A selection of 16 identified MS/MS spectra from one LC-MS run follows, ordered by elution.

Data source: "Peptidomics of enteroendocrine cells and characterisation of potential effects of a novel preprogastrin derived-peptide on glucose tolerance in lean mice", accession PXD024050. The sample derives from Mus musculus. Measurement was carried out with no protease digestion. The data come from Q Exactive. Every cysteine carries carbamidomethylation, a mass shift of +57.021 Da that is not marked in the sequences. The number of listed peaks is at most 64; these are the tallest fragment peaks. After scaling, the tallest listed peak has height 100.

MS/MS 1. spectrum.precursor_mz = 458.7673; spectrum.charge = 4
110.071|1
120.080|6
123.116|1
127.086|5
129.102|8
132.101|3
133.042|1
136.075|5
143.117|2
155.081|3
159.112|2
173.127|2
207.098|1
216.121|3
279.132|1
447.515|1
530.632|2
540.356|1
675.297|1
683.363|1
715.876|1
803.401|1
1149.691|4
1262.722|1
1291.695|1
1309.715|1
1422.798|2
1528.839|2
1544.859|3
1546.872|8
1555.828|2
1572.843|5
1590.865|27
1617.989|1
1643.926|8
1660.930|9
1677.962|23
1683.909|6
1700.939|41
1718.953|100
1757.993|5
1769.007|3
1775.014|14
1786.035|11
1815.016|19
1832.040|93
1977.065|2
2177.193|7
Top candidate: GPVRLCPGRIRYFKI
Reliability: secure, 99%
Competing matches: none
Protein: Alpha-2-HS-glycoprotein (AHSG, P12763) | Location: 345-359
Peak annotations: 120.08 -> immonium F, 127.09 -> a2, 132.10 -> y1, 133.04 -> immonium C(cam), 136.08 -> immonium Y, 155.08 -> b2, 683.36 -> b6, 1149.69 -> y9, 1262.72 -> b11, 1309.72 -> y10, 1422.80 -> y11, 1544.86 -> a13, 1555.83 -> b13-NH3, 1572.84 -> b13, 1660.93 -> y13-NH3, 1677.96 -> y13, 1683.91 -> b14-NH3, 1700.94 -> b14, 1757.99 -> y14-NH3, 1775.01 -> y14, 1832.04 -> p

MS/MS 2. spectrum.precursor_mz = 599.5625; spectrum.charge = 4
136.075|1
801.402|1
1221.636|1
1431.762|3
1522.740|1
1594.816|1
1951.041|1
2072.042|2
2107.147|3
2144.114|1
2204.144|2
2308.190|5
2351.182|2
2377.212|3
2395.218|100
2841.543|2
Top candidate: (ac)-MDRVTRYPIFSNPRSARVTS
Reliability: probable, 90%
Competing matches: none
Protein: Mitotic interactor and substrate of PLK1 (Misp, Q9D279) | Location: 1-20
Peak annotations: 136.08 -> immonium Y, 801.40 -> b6, 1221.64 -> y11, 1431.76 -> y13, 1522.74 -> b12, 1594.82 -> y14, 1951.04 -> y17, 2072.04 -> b17-H2O, 2107.15 -> y18, 2204.14 -> y19-H2O, 2395.22 -> p

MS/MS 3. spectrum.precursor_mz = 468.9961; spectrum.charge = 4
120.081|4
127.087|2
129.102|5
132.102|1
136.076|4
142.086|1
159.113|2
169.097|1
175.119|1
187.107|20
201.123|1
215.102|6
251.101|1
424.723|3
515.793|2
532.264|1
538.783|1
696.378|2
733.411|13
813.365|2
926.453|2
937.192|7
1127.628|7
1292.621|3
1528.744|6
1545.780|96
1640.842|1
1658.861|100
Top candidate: DVIPRSEVEDAIRMSR
Reliability: probable, 90%
Competing matches: none
Protein: Angiotensin-converting enzyme 2 (Ace2, Q8R0I0) | Location: 693-708
Peak annotations: 175.12 -> y1, 187.11 -> a2, 215.10 -> b2, 424.72 -> y7++, 532.26 -> y4-NH3, 538.78 -> y9++, 733.41 -> y6, 1292.62 -> y11, 1528.74 -> y13-NH3, 1545.78 -> y13, 1640.84 -> y14-H2O, 1658.86 -> y14

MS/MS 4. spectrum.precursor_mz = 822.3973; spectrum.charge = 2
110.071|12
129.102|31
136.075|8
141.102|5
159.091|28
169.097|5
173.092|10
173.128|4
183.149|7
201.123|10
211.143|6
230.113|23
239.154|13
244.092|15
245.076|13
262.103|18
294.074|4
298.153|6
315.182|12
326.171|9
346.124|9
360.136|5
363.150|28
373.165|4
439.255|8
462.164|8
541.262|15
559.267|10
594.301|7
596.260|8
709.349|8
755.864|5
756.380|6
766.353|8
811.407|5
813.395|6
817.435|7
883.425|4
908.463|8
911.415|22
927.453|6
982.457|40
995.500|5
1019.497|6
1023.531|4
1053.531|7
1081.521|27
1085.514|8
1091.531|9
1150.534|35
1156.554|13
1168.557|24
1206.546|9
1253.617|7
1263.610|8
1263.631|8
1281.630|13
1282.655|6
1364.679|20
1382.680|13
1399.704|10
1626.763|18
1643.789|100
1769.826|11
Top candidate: (ac)-MWKASAGHAVSITQD
Reliability: secure, 99%
Competing matches: none
Protein: Src substrate cortactin (Cttn, Q60598) | Location: 1-15
Peak annotations: 110.07 -> immonium H, 159.09 -> immonium W, 173.13 -> internal SI-CO, 201.12 -> internal SI, 230.11 -> internal TQ, 244.09 -> y2-H2O, 245.08 -> y2-NH3, 262.10 -> y2, 315.18 -> internal WK, 346.12 -> y3-NH3, 360.14 -> b2, 363.15 -> y3, 541.26 -> b10++, 559.27 -> b4, 755.86 -> b14++, 813.40 -> p-H2O++, 883.43 -> a8, 911.42 -> b8, 927.45 -> y9, 982.46 -> b9, 1053.53 -> a10, 1081.52 -> b10, 1085.51 -> y11, 1150.53 -> b11-H2O, 1156.55 -> y12, 1168.56 -> b11, 1263.63 -> b12-H2O, 1281.63 -> b12, 1364.68 -> b13-H2O, 1382.68 -> b13

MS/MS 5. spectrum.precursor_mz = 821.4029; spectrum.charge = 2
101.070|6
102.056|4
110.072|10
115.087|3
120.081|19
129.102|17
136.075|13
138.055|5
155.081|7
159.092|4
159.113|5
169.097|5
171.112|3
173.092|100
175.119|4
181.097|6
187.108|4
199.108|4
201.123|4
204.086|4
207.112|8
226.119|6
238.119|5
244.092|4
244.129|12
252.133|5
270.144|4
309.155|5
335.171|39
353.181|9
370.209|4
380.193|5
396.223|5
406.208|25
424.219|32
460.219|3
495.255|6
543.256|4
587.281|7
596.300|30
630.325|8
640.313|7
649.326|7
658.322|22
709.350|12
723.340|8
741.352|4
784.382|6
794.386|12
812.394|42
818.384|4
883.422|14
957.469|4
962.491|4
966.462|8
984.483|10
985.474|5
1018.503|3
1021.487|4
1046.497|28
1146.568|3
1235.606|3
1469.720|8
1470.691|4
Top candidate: AYPGPTAPGAYPGPTAPG
Reliability: probable, 90%
Competing matches: none
Protein: Galectin-3 (Lgals3, P16110) | Location: 70-87
Peak annotations: 136.08 -> immonium Y, 155.08 -> y2-H2O, 169.10 -> internal AP, 171.11 -> internal PT-CO, 173.09 -> y2, 181.10 -> internal PT-H2O, 199.11 -> internal PT, 207.11 -> a2, 226.12 -> y3-H2O, 244.13 -> y3, 252.13 -> internal PGP, 270.14 -> internal PTA, 353.18 -> internal PGPT, 424.22 -> y5-H2O, 495.26 -> internal PTAPGA, 543.26 -> internal PGAYPG, 587.28 -> b6, 596.30 -> y7, 630.33 -> a7, 640.31 -> b7-H2O, 658.32 -> b7, 741.35 -> y8-H2O, 794.39 -> b9-H2O, 812.39 -> b9, 883.42 -> b10, 966.46 -> y11-H2O, 984.48 -> y11, 1018.50 -> a11, 1046.50 -> b11, 1235.61 -> y14-H2O, 1469.72 -> b16

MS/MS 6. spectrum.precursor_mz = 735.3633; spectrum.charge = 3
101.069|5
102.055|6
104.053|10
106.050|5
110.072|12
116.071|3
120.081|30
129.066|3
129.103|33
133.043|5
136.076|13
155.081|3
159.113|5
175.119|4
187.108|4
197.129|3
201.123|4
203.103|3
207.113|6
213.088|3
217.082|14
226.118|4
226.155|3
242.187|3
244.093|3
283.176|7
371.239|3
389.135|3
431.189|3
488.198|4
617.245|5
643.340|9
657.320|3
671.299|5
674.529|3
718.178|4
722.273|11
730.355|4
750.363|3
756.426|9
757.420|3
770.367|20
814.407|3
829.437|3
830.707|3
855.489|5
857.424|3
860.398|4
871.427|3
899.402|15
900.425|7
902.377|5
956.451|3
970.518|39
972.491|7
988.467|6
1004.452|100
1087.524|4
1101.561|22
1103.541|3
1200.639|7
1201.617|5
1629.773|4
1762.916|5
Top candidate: LKSGDAAIVDMVPGKPMCVES
Reliability: probable, 90%
Competing matches: none
Protein: Elongation factor 1-alpha 1 (Eef1a1, P10126) | Location: 394-414
Peak annotations: 102.06 -> immonium E, 104.05 -> immonium M, 106.05 -> y1, 133.04 -> immonium C(cam), 155.08 -> internal PG, 197.13 -> internal VP, 217.08 -> y2-H2O, 226.16 -> internal KP, 242.19 -> b2, 244.09 -> internal GDA, 283.18 -> internal PGK, 488.20 -> internal PMCV, 617.25 -> internal PMCVE, 643.34 -> b7, 671.30 -> internal PGKPMC, 756.43 -> b8, 855.49 -> b9, 970.52 -> b10, 1004.45 -> y9, 1101.56 -> b11, 1200.64 -> b12

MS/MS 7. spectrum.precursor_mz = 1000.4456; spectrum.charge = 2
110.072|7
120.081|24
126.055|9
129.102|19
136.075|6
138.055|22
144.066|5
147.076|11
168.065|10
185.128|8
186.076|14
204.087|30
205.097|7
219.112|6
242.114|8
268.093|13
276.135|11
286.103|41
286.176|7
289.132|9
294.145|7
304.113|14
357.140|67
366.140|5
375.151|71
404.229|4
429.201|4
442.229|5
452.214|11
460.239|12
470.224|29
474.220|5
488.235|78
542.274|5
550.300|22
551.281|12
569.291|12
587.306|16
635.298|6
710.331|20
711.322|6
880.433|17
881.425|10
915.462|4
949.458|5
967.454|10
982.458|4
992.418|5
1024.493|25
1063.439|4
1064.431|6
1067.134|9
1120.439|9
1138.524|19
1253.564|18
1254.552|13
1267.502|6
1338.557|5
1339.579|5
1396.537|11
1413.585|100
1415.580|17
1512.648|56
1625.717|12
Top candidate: DSTALVCDNGSGLCKAGFAG
Reliability: secure, 99%
Competing matches: none
Protein: Actin, aortic smooth muscle (Acta2, P62737) | Location: 6-25
Peak annotations: 120.08 -> immonium F, 147.08 -> y2, 185.13 -> internal AL, 205.10 -> internal GF, 219.11 -> internal FA, 276.14 -> y3-H2O, 286.10 -> b3-H2O, 286.18 -> internal TAL, 289.13 -> internal CK, 294.15 -> y3, 304.11 -> b3, 357.14 -> b4-H2O, 375.15 -> b4, 404.23 -> internal KAGF, 460.24 -> a5, 470.22 -> b5-H2O, 488.24 -> b5, 550.30 -> y6, 569.29 -> b6-H2O, 587.31 -> b6, 710.33 -> y7, 880.43 -> y9, 949.46 -> y10-H2O, 967.45 -> y10, 1024.49 -> y11, 1120.44 -> b11, 1138.52 -> y12, 1253.56 -> y13, 1396.54 -> y14-NH3, 1413.59 -> y14, 1512.65 -> y15, 1625.72 -> y16

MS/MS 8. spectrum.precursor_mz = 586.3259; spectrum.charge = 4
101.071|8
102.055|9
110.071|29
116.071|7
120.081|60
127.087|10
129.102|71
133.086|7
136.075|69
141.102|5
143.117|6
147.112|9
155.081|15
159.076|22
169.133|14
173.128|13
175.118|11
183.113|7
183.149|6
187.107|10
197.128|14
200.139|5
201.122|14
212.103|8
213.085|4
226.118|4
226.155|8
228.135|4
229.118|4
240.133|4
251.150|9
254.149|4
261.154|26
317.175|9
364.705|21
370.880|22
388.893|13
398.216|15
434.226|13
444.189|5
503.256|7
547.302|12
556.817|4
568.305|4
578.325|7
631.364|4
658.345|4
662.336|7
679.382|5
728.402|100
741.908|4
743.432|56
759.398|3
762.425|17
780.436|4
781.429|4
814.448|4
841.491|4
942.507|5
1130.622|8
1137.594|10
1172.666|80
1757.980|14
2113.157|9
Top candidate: ASASSTNLKDVLSNLIPKEQAR
Reliability: probable, 90%
Competing matches: none
Protein: Citrate synthase, mitochondrial (Cs, Q9CZU6) | Location: 26-47
Peak annotations: 101.07 -> immonium Q, 102.06 -> immonium E, 159.08 -> b2, 175.12 -> y1, 212.10 -> b3-H2O, 364.71 -> y6++, 503.26 -> y4, 578.33 -> y10++, 728.40 -> y6, 741.91 -> y13++, 781.43 -> p+++, 841.49 -> y7, 2113.16 -> y19

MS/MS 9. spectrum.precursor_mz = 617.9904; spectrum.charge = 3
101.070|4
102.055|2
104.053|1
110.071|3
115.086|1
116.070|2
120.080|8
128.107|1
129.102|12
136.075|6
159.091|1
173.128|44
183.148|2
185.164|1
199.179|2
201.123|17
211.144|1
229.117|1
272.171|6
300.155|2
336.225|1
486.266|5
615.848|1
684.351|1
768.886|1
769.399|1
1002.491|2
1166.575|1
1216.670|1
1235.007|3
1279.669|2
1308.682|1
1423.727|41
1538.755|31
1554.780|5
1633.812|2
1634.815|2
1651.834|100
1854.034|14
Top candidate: TVIDGSFIVRYDVDRP
Reliability: probable, 90%
Competing matches: none
Protein: Inter-alpha-trypsin inhibitor heavy chain H4 (ITIH4, Q3T052) | Location: 232-247
Peak annotations: 116.07 -> y1, 120.08 -> immonium F, 136.08 -> immonium Y, 173.13 -> a2, 201.12 -> b2, 229.12 -> internal ID, 272.17 -> y2, 486.27 -> y4, 1002.49 -> y8-NH3, 1279.67 -> y10, 1423.73 -> y12, 1538.76 -> y13, 1634.82 -> y14-NH3, 1651.83 -> y14

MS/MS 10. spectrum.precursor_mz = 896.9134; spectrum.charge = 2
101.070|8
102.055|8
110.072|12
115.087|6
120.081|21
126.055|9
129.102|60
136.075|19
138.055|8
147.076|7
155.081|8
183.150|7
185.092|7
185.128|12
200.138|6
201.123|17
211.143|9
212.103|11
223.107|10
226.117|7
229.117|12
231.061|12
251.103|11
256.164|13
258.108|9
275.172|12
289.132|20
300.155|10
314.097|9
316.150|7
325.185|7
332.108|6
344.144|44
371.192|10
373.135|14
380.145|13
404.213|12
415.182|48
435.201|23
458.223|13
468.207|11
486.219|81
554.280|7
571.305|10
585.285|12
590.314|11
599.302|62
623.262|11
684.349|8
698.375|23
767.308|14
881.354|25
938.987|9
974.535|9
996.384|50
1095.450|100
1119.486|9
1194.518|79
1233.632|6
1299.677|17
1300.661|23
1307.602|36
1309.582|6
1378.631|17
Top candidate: DDIAALVVDNGSGMCKAG
Reliability: secure, 99%
Competing matches: none
Protein: Actin, cytoplasmic 1 (Actb, P60710) | Location: 3-20
Peak annotations: 147.08 -> y2, 185.13 -> internal IA, 200.14 -> internal KA, 201.12 -> internal DI-CO, 229.12 -> internal DI, 231.06 -> b2, 256.16 -> internal IAA, 275.17 -> y3, 289.13 -> internal CK, 300.16 -> internal DIA, 316.15 -> a3, 344.14 -> b3, 371.19 -> internal DIAA, 415.18 -> b4, 435.20 -> y4, 458.22 -> a5, 468.21 -> b5-H2O, 486.22 -> b5, 571.31 -> a6, 599.30 -> b6, 623.26 -> y6, 698.38 -> b7, 767.31 -> y8, 881.35 -> y9, 996.38 -> y10, 1095.45 -> y11, 1194.52 -> y12, 1307.60 -> y13, 1378.63 -> y14

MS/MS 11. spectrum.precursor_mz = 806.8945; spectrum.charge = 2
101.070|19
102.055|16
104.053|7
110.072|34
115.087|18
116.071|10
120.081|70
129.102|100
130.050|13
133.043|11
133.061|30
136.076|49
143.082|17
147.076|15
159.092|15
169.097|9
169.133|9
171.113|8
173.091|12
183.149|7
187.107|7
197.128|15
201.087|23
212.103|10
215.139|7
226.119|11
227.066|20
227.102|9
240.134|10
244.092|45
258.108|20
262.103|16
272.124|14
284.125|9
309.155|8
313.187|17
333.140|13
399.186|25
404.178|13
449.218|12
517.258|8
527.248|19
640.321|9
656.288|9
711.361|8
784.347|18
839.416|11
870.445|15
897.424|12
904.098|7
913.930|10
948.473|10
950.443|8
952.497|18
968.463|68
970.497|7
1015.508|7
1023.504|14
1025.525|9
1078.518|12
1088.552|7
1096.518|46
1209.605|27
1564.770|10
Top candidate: QEPTAEQLAQIAAEN
Reliability: secure, 99%
Competing matches: none
Protein: Rho GDP-dissociation inhibitor 1 (Arhgdia, Q99PT1) | Location: 4-18
Peak annotations: 101.07 -> a1, 102.06 -> immonium E, 133.06 -> y1, 244.09 -> y2-H2O, 258.11 -> b2, 262.10 -> y2, 272.12 -> internal AAE, 313.19 -> internal QLA, 333.14 -> y3, 399.19 -> internal EPTA, 404.18 -> y4, 517.26 -> y5, 527.25 -> b5, 656.29 -> b6, 784.35 -> b7, 897.42 -> b8, 950.44 -> b9-H2O, 968.46 -> b9, 1078.52 -> b10-H2O, 1096.52 -> b10, 1209.61 -> b11

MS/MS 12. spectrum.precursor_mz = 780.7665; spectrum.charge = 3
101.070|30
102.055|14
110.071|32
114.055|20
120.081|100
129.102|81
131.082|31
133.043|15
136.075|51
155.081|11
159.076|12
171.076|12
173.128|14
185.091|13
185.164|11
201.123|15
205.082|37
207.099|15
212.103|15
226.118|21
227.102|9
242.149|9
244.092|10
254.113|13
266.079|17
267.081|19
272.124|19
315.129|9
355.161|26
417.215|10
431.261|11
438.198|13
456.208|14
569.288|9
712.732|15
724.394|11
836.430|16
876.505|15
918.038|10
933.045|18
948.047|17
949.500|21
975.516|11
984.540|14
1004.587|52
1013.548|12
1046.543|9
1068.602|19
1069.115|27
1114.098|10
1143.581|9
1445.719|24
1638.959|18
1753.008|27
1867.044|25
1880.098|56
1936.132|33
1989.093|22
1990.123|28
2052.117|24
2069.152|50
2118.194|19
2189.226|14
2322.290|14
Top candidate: (ac)-AGTTTIEAVKRKIQVLQQQAD
Reliability: probable, 90%
Competing matches: none
Protein: Tropomyosin 3, related sequence 7 (Tpm3-rs7, D3Z2H9) | Location: 2-22
Peak annotations: 101.07 -> immonium Q, 102.06 -> immonium E, 114.06 -> b1, 171.08 -> b2, 205.08 -> y2, 254.11 -> b3-H2O, 272.12 -> b3, 315.13 -> y3-H2O, 355.16 -> b4-H2O, 456.21 -> b5-H2O, 569.29 -> b6-H2O, 876.51 -> b16++, 1004.59 -> b18++, 1068.60 -> b19++, 1638.96 -> b15, 1867.04 -> y16, 1880.10 -> b17, 1990.12 -> b18-H2O, 2052.12 -> y18-NH3, 2069.15 -> y18, 2118.19 -> b19-H2O, 2189.23 -> b20-H2O

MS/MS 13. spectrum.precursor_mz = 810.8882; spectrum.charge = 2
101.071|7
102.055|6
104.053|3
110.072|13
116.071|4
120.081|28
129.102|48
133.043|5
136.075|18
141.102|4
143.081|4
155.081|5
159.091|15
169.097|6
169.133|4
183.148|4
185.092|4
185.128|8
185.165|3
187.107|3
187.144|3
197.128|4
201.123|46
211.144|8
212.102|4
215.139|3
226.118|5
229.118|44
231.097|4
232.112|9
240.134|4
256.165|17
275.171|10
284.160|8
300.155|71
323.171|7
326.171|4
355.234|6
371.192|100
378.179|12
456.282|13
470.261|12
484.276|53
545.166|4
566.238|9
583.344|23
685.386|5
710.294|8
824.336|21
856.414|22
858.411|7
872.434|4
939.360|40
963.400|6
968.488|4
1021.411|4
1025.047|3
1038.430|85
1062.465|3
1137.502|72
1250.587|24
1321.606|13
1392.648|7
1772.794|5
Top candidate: DIAALVVDNGSGMCKA
Reliability: secure, 99%
Competing matches: none
Protein: Actin, cytoplasmic 1 (Actb, P60710) | Location: 4-19
Peak annotations: 104.05 -> immonium M, 133.04 -> immonium C(cam), 143.08 -> internal AA, 185.13 -> internal IA, 201.12 -> a2, 229.12 -> b2, 256.17 -> internal IAA, 300.16 -> b3, 355.23 -> internal AALV, 371.19 -> b4, 378.18 -> y3, 456.28 -> a5, 484.28 -> b5, 566.24 -> y5, 583.34 -> b6, 710.29 -> y7, 824.34 -> y8, 939.36 -> y9, 968.49 -> b10, 1021.41 -> y10-NH3, 1038.43 -> y10, 1137.50 -> y11, 1250.59 -> y12, 1321.61 -> y13, 1392.65 -> y14

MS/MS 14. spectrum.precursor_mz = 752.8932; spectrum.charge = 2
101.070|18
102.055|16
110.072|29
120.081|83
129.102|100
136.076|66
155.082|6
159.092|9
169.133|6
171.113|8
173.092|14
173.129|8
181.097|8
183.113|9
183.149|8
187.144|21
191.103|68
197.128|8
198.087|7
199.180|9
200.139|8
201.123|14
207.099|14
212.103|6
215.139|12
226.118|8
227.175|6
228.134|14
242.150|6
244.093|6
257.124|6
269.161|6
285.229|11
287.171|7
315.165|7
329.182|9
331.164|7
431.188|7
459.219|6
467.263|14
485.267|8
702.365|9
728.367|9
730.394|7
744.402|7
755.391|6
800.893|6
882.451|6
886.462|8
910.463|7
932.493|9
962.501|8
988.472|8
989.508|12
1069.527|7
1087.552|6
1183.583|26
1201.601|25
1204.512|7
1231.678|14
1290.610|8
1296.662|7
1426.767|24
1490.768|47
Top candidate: GTGVGLGGFGGAGVGGITA
Reliability: probable, 90%
Competing matches: none
Protein: Keratin, type II cytoskeletal 8 (Krt8, P11679) | Location: 53-71
Peak annotations: 120.08 -> immonium F, 173.09 -> y2-H2O, 191.10 -> y2, 198.09 -> b3-H2O, 228.13 -> internal GLG, 287.17 -> a4, 315.17 -> b4, 329.18 -> internal GGIT, 467.26 -> b6-H2O, 485.27 -> b6, 702.37 -> y9, 728.37 -> b9-H2O, 988.47 -> b13, 1069.53 -> b14-H2O, 1087.55 -> b14, 1183.58 -> b16-H2O, 1201.60 -> b16, 1296.66 -> b17-H2O

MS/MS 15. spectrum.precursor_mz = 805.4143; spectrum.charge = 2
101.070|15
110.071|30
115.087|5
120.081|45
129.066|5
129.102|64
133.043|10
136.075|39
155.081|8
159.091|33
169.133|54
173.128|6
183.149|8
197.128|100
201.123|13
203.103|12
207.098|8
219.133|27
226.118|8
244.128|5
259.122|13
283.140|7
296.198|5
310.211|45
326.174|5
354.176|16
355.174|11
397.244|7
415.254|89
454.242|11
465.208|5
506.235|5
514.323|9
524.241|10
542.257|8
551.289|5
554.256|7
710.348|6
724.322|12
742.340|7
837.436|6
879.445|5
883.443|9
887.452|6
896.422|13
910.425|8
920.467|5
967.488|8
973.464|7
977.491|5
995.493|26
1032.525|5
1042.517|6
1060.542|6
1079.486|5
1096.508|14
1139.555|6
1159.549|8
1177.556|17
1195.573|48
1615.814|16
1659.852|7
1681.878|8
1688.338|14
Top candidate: EAPGAGASTPAWVPVLS
Reliability: probable, 90%
Competing matches: none
Protein: C-X-C motif chemokine 16 (Cxcl16, Q8BSU2) | Location: 190-206
Peak annotations: 159.09 -> immonium W, 201.12 -> y2-H2O, 219.13 -> y2, 226.12 -> internal APG, 283.14 -> internal PGAG, 296.20 -> internal VPV, 310.21 -> internal PVL, 354.18 -> internal PGAGA, 355.17 -> internal PAW, 397.24 -> y4-H2O, 415.25 -> y4, 454.24 -> internal PAWV, 465.21 -> b6-H2O, 514.32 -> y5, 554.26 -> b7, 724.32 -> b9-H2O, 742.34 -> b9, 910.43 -> b11, 1096.51 -> b12, 1177.56 -> b13-H2O, 1195.57 -> b13

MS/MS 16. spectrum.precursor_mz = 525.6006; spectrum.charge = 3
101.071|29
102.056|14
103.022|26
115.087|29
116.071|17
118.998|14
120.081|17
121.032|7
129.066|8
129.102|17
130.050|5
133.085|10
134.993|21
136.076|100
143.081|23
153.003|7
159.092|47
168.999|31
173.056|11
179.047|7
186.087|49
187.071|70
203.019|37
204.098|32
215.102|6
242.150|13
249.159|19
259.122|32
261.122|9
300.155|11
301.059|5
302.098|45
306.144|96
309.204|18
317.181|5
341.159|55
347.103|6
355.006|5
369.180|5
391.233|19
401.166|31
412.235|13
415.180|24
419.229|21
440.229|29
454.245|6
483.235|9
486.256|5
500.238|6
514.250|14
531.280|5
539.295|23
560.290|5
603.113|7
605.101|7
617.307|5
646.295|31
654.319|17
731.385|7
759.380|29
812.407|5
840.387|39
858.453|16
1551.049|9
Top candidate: AAYIPGWVVDGEIQG
Reliability: secure, 99%
Competing matches: none
Peak annotations: 101.07 -> immonium Q, 102.06 -> immonium E, 115.09 -> a2, 136.08 -> immonium Y, 143.08 -> b2, 159.09 -> immonium W, 186.09 -> y2-H2O, 187.07 -> y2-NH3, 204.10 -> y2, 300.16 -> y3-NH3, 302.10 -> internal DGE, 306.14 -> b3, 317.18 -> y3, 341.16 -> internal PGW, 391.23 -> a4, 401.17 -> internal VDGE, 415.18 -> internal DGEI, 419.23 -> b4, 440.23 -> internal PGWV, 454.25 -> internal IPGW, 539.30 -> internal PGWVV, 654.32 -> internal PGWVVD, 731.39 -> a7, 759.38 -> b7, 858.45 -> b8